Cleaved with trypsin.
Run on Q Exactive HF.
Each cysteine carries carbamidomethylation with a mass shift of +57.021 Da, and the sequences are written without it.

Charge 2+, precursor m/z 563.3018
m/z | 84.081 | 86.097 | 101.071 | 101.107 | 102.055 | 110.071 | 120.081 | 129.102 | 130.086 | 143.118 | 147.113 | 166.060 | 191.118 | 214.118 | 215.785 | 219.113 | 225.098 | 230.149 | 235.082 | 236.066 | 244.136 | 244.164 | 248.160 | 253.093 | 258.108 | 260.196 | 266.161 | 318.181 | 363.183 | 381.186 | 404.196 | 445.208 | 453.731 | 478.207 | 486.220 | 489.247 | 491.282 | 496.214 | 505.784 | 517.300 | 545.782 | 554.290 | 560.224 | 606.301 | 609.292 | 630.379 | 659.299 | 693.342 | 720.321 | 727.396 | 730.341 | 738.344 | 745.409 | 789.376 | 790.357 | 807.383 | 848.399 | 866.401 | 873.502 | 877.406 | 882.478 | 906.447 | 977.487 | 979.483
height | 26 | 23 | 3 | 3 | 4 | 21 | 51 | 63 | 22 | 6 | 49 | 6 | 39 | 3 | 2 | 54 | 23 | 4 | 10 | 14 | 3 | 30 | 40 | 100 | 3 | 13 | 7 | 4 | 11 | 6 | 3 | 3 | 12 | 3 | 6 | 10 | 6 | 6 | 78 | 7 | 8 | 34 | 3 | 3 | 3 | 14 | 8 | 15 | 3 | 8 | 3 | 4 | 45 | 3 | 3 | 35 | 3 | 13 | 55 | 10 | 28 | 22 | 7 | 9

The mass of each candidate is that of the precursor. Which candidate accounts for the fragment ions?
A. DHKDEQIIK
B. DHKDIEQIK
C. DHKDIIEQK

Best fit: B
Matched ions (b and y): 11 for A, 14 for B and 11 for C.

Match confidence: 90%
Assignments: 253.093 b2; 505.784 y8++; 129.102 y1-H2O; 873.502 y7; 147.113 y1; 745.409 y6; 554.290 precursor-H2O++; 84.081 Imm-K-NH3; 86.097 Imm-L/I; 225.098 a2; 130.086 y1-NH3; 110.071 Imm-H; 630.379 y5; 260.196 y2; 866.401 b7; 363.183 b3-H2O; 235.082 b2-H2O; 979.483 b8; 727.396 y6-H2O; 517.300 y4; 266.161 internal HK; 496.214 b4; 381.186 b3; 486.220 internal DIEQ; 738.344 b6; 102.055 Imm-E; 720.321 b6-H2O; 609.292 b5; 101.107 Imm-K; 258.108 internal EQ; 101.071 Imm-Q; 848.399 b7-H2O; 478.207 b4-H2O
Likely also present: FAVNSDKDTK, 2+, precursor 562.78. Ions: 219.113 b2; 248.160 y2; 318.181 b3; 491.282 y4; 693.342 y6; 807.383 y7; 877.406 b8; 906.447 y8; 977.487 y9